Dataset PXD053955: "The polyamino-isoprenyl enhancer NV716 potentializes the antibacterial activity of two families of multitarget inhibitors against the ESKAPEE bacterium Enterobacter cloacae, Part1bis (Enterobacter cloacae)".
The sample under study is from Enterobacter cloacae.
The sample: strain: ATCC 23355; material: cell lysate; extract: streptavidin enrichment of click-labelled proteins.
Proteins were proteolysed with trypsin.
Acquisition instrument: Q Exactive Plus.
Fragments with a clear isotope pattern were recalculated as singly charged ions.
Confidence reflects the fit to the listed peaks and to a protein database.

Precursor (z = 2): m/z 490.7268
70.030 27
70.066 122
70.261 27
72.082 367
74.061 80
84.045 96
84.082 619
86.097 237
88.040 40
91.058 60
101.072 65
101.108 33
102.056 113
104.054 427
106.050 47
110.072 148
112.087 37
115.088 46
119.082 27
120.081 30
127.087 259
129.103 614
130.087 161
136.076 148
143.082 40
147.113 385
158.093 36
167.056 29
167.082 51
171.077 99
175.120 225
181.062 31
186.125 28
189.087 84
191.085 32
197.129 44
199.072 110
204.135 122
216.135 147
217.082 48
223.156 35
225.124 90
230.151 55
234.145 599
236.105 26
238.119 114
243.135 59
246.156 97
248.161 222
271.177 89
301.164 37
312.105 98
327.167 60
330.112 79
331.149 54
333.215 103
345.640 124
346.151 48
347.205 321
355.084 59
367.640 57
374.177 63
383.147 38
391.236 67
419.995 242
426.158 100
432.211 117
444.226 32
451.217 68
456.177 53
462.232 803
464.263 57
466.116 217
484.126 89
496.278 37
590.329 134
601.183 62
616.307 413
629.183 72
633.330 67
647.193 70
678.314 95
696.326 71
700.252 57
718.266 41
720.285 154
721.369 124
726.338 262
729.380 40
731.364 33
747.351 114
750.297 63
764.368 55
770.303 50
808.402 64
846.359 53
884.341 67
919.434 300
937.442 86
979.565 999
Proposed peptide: ESMK(+43.01)DTAR, good
PTMs: carbamylation on K4; Formula: C37H65N13O16S; Calculated mass: 979.4393 Da; Backbone bonds with an ion: 6 of 7; Observed mass: 979.439 Da; Order taken from the database: E1-S2
Peak identities: imm(T) (74.06), imm(E-H2O) (84.05), imm(D) (88.04), a1+ (102.06), imm(M) (104.05), imm(R-NH3) (112.09), y1-NH3+ (158.09), y1+ (175.12), a2+ (189.09), b2-H2O+ (199.07), b2+ (217.08), y2+ (246.16), b3-H2O+ (330.11), y3+ (347.21), y6-NH3++ (374.18), y4-H2O+ (444.23), y4+ (462.23), y5-NH3+ (616.31), y5+ (633.33), y6-NH3+ (747.35), y6+ (764.37)